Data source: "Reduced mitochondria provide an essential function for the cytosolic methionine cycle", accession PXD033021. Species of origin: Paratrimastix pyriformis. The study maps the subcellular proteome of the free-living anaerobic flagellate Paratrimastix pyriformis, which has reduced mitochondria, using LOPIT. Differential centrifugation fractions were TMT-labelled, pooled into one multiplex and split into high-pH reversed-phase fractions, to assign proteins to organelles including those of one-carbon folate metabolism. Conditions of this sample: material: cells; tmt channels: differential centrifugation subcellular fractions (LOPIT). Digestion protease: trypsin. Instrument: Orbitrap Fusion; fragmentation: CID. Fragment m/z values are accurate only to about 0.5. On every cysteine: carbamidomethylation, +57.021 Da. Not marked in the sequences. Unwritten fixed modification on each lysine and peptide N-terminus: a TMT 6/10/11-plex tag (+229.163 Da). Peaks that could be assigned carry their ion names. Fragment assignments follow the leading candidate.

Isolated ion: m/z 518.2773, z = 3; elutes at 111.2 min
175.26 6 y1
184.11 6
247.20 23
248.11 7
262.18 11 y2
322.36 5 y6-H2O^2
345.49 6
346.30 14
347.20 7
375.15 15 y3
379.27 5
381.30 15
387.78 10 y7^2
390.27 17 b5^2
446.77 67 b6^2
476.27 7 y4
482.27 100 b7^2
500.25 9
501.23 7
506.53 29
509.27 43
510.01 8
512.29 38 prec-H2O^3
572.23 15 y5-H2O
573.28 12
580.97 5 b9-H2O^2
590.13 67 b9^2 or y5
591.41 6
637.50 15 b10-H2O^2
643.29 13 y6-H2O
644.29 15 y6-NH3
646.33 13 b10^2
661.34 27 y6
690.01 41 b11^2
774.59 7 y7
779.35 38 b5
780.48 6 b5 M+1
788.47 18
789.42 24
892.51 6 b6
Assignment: DFESALANTISR 99%
Modified residues: only the fixed ones
Error: +0.3 ppm
Share of listed intensity explained: 70%
Backbone bonds with an ion: 7 of 11
Protein match: Ubiquitin carboxyl-terminal hydrolase 47 (PAPYR_2406, A0ABQ8UQC4)
Species: Paratrimastix pyriformis
Stretches of unproven order: D1-A5